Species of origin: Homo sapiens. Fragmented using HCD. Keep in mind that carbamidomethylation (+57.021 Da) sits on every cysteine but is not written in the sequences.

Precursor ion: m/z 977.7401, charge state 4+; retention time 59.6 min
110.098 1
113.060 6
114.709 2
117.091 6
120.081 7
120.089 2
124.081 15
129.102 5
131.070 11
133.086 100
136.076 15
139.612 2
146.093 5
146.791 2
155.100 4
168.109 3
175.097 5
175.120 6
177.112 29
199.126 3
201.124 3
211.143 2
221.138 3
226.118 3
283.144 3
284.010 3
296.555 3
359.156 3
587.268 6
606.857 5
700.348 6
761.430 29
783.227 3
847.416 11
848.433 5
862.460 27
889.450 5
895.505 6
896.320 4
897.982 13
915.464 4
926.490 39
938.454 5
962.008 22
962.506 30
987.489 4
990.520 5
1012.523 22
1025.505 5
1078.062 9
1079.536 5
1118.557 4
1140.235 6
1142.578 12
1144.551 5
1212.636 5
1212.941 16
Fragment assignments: 175.120 y1, 761.430 y13²⁺, 862.460 y15²⁺, 897.982 y16²⁺, 926.490 y17²⁺, 962.008 y18²⁺, 1012.523 y19²⁺, 1078.062 y20²⁺, 1142.578 y21²⁺, 1118.557 b9, 895.505 y8-NH3, 359.156 int DKD, 120.081 imm. F, 136.076 imm. Y, 962.506 y18²⁺ iso1
Match: DRDKDDILFYTLQEMTAGASDYFSLVSVNRPALR at M+1
Match probability: 0.90
Modified residues: none
Molecular formula: C172H268N46O56S
Bonds covered: 10 of 33
Precursor neutral mass: 3906.931 Da (M+1 peak)
Order not shown by the fragments: D1-F9, Y10-Q13, S20-D21, Y22-L33